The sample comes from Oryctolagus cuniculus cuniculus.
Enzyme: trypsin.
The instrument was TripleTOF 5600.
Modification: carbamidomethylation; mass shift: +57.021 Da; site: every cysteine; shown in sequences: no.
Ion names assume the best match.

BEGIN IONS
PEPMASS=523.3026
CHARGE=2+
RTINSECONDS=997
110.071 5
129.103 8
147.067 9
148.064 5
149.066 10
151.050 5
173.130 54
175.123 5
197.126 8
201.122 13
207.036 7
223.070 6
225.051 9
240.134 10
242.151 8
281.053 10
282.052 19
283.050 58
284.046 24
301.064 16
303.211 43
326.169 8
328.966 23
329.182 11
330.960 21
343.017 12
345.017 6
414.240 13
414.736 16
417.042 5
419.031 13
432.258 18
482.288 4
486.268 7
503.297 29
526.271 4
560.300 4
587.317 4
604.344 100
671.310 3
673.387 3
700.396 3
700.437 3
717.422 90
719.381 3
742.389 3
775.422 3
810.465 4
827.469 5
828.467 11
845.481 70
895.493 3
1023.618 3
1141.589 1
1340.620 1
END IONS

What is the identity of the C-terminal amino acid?
Arginine (R)

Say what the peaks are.
y2 +KR = 303.211, y3 +E = 432.258, y4 +A = 503.297, y5 +T = 604.344, y6 +L = 717.422, y7 +Q = 845.481, b2 +SL = 201.122, b3 +Q = 329.182, y3-18 = 414.240, y4-17 = 486.268, y5-17 = 587.317, y6-17 = 700.396, y7-18 = 827.469, y7-17 = 828.467, y7-17(2+) = 414.736, a2 = 173.130, LQ internal = 242.151

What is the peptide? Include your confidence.
#1 SLQLTAEKR | very high, 99%

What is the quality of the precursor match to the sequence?
Calculated m/z: 523.3037; error: -2.0 ppm.

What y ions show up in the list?
y2, y3, y4, y5, y6 and y7.